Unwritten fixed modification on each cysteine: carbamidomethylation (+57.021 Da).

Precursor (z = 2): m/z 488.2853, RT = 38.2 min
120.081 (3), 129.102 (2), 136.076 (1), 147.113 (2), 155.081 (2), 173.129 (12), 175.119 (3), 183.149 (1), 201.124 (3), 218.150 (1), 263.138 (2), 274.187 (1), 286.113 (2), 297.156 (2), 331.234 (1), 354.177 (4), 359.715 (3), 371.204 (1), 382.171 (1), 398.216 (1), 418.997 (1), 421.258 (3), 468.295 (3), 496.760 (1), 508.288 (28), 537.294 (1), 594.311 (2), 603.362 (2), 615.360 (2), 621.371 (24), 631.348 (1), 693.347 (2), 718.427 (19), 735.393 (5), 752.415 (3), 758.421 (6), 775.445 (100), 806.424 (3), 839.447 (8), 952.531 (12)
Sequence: SLGPLSFVR
Estimated confidence: 99%
PTMs: none | Chemical formula: C45H74N12O12 | Monoisotopic mass: 974.5549 Da | Share of listed intensity explained: 76% | Backbone bonds with an ion: 7 of 8 | Residues the ladder does not order: S1-L2
Identified fragments:
| m/z | ion |
|---|---|
| 120.081 | imm. F |
| 155.081 | internal GP |
| 173.129 | a2 |
| 175.119 | y1 |
| 201.124 | b2 |
| 274.187 | y2 |
| 359.715 | y6^2+ |
| 421.258 | y3 |
| 508.288 | y4 |
| 603.362 | y5-H2O |
| 621.371 | y5 |
| 718.427 | y6 |
| 758.421 | y7-NH3 |
| 775.445 | y7 |

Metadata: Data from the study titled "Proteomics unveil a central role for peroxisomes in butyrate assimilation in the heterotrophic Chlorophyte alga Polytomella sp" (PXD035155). The sample material stems from Polytomella sp. SAG 198.80. Recorded for this sample: strain: SAG 198.80; material: cells; medium: HBP medium with butyrate (1 gC/L); time: exponential growth phase. The proteins underwent trypsin digestion. Acquisition instrument: Q Exactive HF.